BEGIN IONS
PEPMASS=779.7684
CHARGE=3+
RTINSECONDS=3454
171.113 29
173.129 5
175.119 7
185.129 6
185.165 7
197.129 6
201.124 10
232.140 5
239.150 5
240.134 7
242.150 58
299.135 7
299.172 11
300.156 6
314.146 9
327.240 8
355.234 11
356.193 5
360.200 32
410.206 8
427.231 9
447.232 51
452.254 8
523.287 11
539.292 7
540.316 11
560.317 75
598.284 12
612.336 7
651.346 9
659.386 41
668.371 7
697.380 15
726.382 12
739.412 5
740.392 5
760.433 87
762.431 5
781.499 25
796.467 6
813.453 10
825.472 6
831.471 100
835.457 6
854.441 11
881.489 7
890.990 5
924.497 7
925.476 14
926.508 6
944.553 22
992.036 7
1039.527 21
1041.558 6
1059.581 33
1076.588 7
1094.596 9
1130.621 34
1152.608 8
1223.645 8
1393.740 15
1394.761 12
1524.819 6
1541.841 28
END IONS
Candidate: GIALNAQKPNSIADIATVLSGAGR (confidence 99%)
Modified residues: none | Formula: C100H173N31O33 | Precursor mass error: +0.9 ppm | Cleavages seen: 18 of 23
Matched peaks:
| m/z | ion |
|---|---|
| 171.113 | b2 |
| 173.129 | internal SI-CO |
| 175.119 | y1 |
| 185.129 | internal IA |
| 201.124 | internal SI |
| 232.140 | y2 |
| 242.150 | b3 |
| 299.135 | internal PNS |
| 299.172 | internal ALN |
| 300.156 | internal IAD |
| 314.146 | internal NAQ |
| 327.240 | a4 |
| 355.234 | b4 |
| 360.200 | y4 |
| 427.231 | internal LNAQ |
| 447.232 | y5 |
| 452.254 | b5-NH3 |
| 523.287 | b6-NH3 |
| 539.292 | b11-NH3++ |
| 540.316 | b6 |
| 560.317 | y6 |
| 598.284 | internal PNSIAD |
| 651.346 | b7-NH3 |
| 659.386 | y7 |
| 668.371 | b7 |
| 697.380 | b14++ |
| 760.433 | y8 |
| 796.467 | b8 |
| 813.453 | y9-H2O |
| 831.471 | y9 |
| 890.990 | y18-NH3++ |
| 926.508 | y19-NH3++ |
| 944.553 | y10 |
| 992.036 | y20++ |
| 1059.581 | y11 |
| 1076.588 | b11-H2O |
| 1094.596 | b11 |
| 1130.621 | y12 |
| 1393.740 | b14 |
| 1541.841 | y16 |

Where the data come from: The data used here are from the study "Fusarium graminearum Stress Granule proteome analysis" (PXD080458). The sample comes from Fusarium graminearum. Conditions of this sample: extract: stress granule-enriched fraction. Proteins were cut into peptides with trypsin. Note that the instrument was Q Exactive.